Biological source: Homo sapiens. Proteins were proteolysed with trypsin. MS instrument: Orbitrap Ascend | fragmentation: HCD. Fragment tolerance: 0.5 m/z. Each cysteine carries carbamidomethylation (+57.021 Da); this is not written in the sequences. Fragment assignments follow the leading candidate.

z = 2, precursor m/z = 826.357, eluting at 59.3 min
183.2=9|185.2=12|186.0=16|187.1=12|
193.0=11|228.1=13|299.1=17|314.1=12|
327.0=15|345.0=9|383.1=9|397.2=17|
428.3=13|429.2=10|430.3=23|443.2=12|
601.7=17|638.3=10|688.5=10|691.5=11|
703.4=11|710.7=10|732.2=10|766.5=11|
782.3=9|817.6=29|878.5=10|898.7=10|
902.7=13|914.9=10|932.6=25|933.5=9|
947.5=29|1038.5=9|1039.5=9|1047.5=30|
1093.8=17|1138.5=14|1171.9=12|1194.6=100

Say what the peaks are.
1194.6 y9; 1047.5 y8; 932.6 y7; 430.3 a5; 327.0 b4-H2O; 185.2 y1; 443.2 y3; 314.1 y2; 703.4 y5; 345.0 b4; 933.5 y7 isotope

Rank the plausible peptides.
1. GDDGIFDDNFIEER[+10.0083] - confident